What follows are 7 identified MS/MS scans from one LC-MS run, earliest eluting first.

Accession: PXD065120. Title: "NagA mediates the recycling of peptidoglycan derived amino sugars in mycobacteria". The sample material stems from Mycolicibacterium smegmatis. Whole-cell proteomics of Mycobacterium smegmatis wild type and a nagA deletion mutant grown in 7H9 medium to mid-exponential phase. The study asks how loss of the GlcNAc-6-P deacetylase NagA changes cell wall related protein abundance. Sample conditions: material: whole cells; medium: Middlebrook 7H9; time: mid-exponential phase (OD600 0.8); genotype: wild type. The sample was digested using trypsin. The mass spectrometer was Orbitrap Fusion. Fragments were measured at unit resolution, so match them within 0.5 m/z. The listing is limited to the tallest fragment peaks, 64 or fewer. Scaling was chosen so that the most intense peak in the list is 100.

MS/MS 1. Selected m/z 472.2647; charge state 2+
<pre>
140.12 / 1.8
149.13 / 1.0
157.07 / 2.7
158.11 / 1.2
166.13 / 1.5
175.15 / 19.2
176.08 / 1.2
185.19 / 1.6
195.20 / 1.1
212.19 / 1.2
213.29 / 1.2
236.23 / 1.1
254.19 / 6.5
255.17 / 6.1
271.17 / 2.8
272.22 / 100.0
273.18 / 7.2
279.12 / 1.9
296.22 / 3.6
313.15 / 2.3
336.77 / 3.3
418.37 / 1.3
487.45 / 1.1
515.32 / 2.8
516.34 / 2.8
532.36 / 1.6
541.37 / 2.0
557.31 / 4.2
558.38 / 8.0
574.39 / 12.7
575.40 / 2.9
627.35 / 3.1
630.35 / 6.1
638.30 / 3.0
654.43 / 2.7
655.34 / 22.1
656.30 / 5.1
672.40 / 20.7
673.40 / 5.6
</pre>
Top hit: RRPFDPR
Chance of being right: 0.95
Formula: C41H66N16O10 | Theoretical neutral mass: 942.5148 Da | Precursor mass error: +0.1 ppm | Share of listed intensity explained: 72% | Residues whose order the peaks leave open: P3-F4
Ion assignments:
- 175.15: y(1) +R
- 272.22: y(2) +P
- 313.15: b(2) +RR
- 557.31: b(4) +PF
- 672.40: b(5) +D
- 157.07: y(1)-18
- 254.19: y(2)-18
- 516.34: y(4)-18
- 296.22: b(2)-17
- 654.43: b(5)-18
- 655.34: b(5)-17
- 656.30: b(5)-17 isotope
- 673.40: b(5) isotope

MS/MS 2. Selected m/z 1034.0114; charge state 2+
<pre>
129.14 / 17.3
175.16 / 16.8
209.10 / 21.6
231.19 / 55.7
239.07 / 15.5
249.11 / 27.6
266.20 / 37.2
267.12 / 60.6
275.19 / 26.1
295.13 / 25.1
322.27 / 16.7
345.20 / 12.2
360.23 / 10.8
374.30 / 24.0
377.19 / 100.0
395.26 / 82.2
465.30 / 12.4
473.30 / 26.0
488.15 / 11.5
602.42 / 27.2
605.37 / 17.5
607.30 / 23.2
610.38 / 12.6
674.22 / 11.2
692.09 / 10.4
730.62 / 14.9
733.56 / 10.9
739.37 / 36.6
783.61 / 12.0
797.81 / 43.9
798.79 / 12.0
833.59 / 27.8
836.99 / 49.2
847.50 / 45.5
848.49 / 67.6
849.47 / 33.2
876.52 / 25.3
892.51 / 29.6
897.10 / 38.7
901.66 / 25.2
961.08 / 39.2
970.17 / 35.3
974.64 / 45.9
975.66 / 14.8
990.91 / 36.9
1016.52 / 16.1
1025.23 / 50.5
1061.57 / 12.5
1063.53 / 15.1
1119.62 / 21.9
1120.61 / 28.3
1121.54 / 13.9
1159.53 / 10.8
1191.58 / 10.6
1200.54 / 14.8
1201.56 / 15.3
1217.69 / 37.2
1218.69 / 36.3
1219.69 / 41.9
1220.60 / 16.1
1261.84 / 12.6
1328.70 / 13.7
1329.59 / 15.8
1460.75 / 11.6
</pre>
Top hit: KHEPDGGVSFHHHEVVGAK
Chance of being right: 0.99
Formula: C91H135N29O27 | Theoretical neutral mass: 2066.0082 Da | Precursor mass error: +0.0 ppm | Share of listed intensity explained: 48% | Source protein: Poly(A) polymerase PcnA (pcnB, I7GBZ5) | Taxon: Mycolicibacterium smegmatis | Residues whose order the peaks leave open: P4-D5, V8-H11, G17-K19
Ion assignments:
- 275.19: y(3) +GAK
- 374.30: y(4) +V
- 473.30: y(5) +V
- 602.42: y(6) +E
- 739.37: y(7) +H
- 876.52: y(8) +H
- 674.22: y(12)^2+
- 1460.75: y(14) +GG
- 836.99: y(16)^2+ +PD
- 901.66: y(17)^2+ +E
- 970.17: y(18)^2+ +H
- 266.20: b(2) +KH
- 395.26: b(3) +E
- 607.30: b(5) +PD
- 1191.58: b(11)
- 1328.70: b(12) +H
- 733.56: b(13)^2+ +H
- 797.81: b(14)^2+ +E
- 847.50: b(15)^2+ +V
- 897.10: b(16)^2+ +V
- 129.14: y(1)-18
- 249.11: b(2)-17
- 377.19: b(3)-18
- 961.08: b(18)^2+ or y(18)-18^2+
- 1025.23: parent-18^2+

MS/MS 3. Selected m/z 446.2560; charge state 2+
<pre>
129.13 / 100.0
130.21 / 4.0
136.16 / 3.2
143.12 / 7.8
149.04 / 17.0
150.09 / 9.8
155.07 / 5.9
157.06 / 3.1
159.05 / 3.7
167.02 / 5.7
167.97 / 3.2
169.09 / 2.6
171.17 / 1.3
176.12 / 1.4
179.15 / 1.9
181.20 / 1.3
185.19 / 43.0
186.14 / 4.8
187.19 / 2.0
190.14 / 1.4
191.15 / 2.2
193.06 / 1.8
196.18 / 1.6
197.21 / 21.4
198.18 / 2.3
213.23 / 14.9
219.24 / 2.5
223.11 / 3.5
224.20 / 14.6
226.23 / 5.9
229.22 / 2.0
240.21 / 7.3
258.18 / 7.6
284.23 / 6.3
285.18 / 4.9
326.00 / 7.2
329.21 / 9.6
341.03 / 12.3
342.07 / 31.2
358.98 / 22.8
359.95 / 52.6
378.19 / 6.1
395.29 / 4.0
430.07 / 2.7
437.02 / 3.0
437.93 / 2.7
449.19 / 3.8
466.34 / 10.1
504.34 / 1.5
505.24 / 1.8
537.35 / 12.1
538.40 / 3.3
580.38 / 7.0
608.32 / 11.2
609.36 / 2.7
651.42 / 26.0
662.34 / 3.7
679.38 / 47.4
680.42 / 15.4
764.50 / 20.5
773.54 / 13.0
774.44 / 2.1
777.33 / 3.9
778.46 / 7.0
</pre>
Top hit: LVAAAAGYR
Chance of being right: 0.99
Formula: C40H66N12O11 | Theoretical neutral mass: 890.4974 Da | Precursor mass error: +0.1 ppm | Share of listed intensity explained: 29% | Source protein: Coproporphyrin III ferrochelatase (cpfC, A0QX29) | Taxon: Mycolicibacterium smegmatis | Residues whose order the peaks leave open: G7-R9
Ion assignments:
- 395.29: y(3) +GYR
- 466.34: y(4) +A
- 537.35: y(5) +A
- 608.32: y(6) +A
- 679.38: y(7) +A
- 778.46: y(8) +V
- 213.23: b(2) +LV
- 284.23: b(3) +A
- 378.19: y(3)-17
- 449.19: y(4)-17
- 662.34: y(7)-17
- 185.19: a(2)
- 136.16: imm. Y
- 538.40: y(5) isotope
- 609.36: y(6) isotope
- 680.42: y(7) isotope

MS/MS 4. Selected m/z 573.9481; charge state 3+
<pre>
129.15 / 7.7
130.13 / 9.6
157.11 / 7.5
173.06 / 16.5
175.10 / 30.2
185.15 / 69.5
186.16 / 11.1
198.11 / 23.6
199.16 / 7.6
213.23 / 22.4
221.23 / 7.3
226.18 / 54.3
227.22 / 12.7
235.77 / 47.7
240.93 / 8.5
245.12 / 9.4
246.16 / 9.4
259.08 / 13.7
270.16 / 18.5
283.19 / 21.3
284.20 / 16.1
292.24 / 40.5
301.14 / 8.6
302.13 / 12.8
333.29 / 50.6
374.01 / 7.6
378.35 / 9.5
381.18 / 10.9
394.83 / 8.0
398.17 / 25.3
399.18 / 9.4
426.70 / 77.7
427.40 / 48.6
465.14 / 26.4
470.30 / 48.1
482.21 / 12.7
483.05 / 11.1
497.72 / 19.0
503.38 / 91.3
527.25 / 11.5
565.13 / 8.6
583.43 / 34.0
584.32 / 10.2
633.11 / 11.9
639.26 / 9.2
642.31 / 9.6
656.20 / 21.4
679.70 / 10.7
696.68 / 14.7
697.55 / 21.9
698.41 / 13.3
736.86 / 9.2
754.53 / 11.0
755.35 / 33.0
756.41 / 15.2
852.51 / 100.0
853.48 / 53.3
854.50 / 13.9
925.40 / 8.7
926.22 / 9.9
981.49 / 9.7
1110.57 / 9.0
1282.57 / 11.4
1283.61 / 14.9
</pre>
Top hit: VLPQGDEEPGDLHSAR
Chance of being right: 0.99
Formula: C72H114N22O27 | Theoretical neutral mass: 1718.8224 Da | Precursor mass error: +0.1 ppm | Share of listed intensity explained: 50% | Source protein: Arginine--tRNA ligase (argS, Q9X5M0) | Taxon: Mycolicibacterium smegmatis | Residues whose order the peaks leave open: V1-L2, P3-Q4, G5-D6
Ion assignments:
- 175.10: y(1) +R
- 246.16: y(2) +A
- 333.29: y(3) +S
- 470.30: y(4) +H
- 235.77: y(4)^2+
- 583.43: y(5) +L
- 698.41: y(6) +D
- 755.35: y(7) +G
- 378.35: y(7)^2+
- 852.51: y(8) +P
- 426.70: y(8)^2+
- 981.49: y(9) +E
- 1110.57: y(10) +E
- 1282.57: y(12) +GD
- 754.53: y(14)^2+ +PQ
- 213.23: b(2) +VL
- 157.11: y(1)-18
- 185.15: a(2)
- 292.24: b(3)-18 or y(5)^2+
- 584.32: y(5) isotope
- 756.41: y(7) isotope
- 853.48: y(8) isotope

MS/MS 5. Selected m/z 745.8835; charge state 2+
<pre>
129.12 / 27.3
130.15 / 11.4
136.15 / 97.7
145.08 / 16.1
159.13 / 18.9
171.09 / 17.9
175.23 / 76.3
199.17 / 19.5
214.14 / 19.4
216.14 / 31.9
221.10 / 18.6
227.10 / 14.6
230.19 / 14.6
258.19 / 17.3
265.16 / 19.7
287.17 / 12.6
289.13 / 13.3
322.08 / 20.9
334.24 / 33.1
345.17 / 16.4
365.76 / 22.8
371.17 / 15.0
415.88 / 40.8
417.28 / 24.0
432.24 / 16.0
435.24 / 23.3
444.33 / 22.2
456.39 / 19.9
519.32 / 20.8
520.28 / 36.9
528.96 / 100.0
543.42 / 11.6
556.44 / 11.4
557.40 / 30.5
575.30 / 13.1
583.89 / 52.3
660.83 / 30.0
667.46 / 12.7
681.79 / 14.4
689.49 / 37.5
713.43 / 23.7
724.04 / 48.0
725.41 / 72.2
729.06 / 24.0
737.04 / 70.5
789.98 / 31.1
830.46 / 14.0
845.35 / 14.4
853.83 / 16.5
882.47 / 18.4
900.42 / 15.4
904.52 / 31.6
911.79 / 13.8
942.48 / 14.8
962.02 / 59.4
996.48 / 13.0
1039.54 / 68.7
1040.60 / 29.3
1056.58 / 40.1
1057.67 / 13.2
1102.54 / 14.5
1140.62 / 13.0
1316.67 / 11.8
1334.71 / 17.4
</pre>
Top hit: IGYTPEQEELRR
Chance of being right: 0.99
Formula: C64H103N19O22 | Theoretical neutral mass: 1489.7525 Da | Precursor mass error: -0.0 ppm | Share of listed intensity explained: 46% | Source protein: Acyl-CoA dehydrogenase (MSMEG_5906, A0R4P4) | Taxon: Mycolicibacterium smegmatis | Residues whose order the peaks leave open: P5-E6, Q7-E9, L10-R11
Ion assignments:
- 175.23: y(1) +R
- 444.33: y(3) +LR
- 830.46: y(6) +QEE
- 415.88: y(6)^2+
- 1056.58: y(8) +PE
- 528.96: y(8)^2+
- 660.83: y(10)^2+ +YT
- 689.49: y(11)^2+ +G
- 171.09: b(2) +IG
- 334.24: b(3) +Y
- 435.24: b(4) +T
- 1316.67: b(11)
- 556.44: y(4)-17
- 942.48: y(7)-17
- 1039.54: y(8)-17
- 1140.62: y(9)-17
- 417.28: b(4)-18
- 900.42: b(8)-18
- 737.04: parent-18^2+
- 136.15: imm. Y
- 1040.60: y(8)-17 isotope
- 1057.67: y(8) isotope

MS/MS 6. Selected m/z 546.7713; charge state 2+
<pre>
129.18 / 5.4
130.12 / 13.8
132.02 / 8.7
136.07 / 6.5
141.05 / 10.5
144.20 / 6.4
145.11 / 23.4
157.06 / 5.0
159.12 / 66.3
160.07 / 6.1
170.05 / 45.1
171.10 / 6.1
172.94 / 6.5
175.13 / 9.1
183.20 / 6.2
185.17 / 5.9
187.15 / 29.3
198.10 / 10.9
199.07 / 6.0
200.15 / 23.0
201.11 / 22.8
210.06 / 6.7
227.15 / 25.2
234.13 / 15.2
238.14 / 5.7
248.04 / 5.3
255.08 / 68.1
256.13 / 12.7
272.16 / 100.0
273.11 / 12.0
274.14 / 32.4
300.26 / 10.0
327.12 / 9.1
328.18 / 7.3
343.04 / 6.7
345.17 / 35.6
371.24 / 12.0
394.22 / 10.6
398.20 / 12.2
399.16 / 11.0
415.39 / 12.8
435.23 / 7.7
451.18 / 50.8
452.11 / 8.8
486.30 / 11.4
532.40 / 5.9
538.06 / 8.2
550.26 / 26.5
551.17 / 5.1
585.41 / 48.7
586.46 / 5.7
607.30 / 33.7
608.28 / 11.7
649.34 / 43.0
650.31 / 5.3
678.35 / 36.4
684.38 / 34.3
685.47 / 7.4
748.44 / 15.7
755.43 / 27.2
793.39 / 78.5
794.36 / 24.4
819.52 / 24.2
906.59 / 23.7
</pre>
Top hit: SGEAVVDM[Oxidation]LR
Chance of being right: 0.90
Formula: C44H77N13O17S | Theoretical neutral mass: 1091.5281 Da | Precursor mass error: -0.1 ppm | Share of listed intensity explained: 20% | Source protein: Dihydroxy-acid dehydratase (ilvD, I7FCR6) | Taxon: Mycolicibacterium smegmatis | Residues whose order the peaks leave open: S1-G2, M8-L9
Ion assignments:
- 175.13: y(1) +R
- 435.23: y(3) +M[Oxidation]L
- 550.26: y(4) +D
- 649.34: y(5) +V
- 748.44: y(6) +V
- 819.52: y(7) +A
- 145.11: b(2) +SG
- 274.14: b(3) +E
- 345.17: b(4) +A
- 157.06: y(1)-18
- 532.40: y(4)-18
- 327.12: b(4)-18
- 538.06: parent-18^2+
- 551.17: y(4) isotope
- 650.31: y(5) isotope

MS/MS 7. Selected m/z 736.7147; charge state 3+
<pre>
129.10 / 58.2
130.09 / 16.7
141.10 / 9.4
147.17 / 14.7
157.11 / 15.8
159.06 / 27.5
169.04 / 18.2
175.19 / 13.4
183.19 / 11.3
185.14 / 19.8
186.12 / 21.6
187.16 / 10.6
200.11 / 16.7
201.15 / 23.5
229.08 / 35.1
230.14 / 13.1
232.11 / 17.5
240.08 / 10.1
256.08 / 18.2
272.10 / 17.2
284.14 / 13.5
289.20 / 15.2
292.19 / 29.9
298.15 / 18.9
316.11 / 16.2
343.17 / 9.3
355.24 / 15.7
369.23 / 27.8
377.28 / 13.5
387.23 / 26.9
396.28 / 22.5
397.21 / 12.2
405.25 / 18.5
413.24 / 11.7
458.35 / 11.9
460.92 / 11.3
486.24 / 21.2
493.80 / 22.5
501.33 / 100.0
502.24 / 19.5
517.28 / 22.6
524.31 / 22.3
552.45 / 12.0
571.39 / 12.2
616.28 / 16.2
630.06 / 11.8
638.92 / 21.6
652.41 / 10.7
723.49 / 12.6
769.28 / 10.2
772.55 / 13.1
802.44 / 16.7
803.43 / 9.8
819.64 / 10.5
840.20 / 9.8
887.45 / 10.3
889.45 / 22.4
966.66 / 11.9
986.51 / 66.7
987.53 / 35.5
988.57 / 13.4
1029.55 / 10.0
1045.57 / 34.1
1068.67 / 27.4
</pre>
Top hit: LDSALAKPAVQQPSWDPDAAK
Chance of being right: 0.99
Formula: C98H154N26O32 | Theoretical neutral mass: 2207.1222 Da | Precursor mass error: +0.0 ppm | Share of listed intensity explained: 48% | Source protein: Phospho-2-dehydro-3-deoxyheptonate aldolase AroG (aroG, A0R033) | Taxon: Mycolicibacterium smegmatis | Residues whose order the peaks leave open: L1-D2, L5-A6, K7-V10, P17-D18
Ion assignments:
- 147.17: y(1) +K
- 289.20: y(3) +AA
- 501.33: y(5) +PD
- 616.28: y(6) +D
- 802.44: y(7) +W
- 889.45: y(8) +S
- 986.51: y(9) +P
- 493.80: y(9)^2+
- 819.64: y(15)^2+
- 229.08: b(2) +LD
- 316.11: b(3) +S
- 387.23: b(4) +A
- 571.39: b(6) +LA
- 966.66: b(10)
- 129.10: y(1)-18
- 298.15: b(3)-18
- 369.23: b(4)-18
- 201.15: a(2) or y(2)-17
- 159.06: imm. W
- 502.24: y(5) isotope
- 803.43: y(7) isotope
- 987.53: y(9) isotope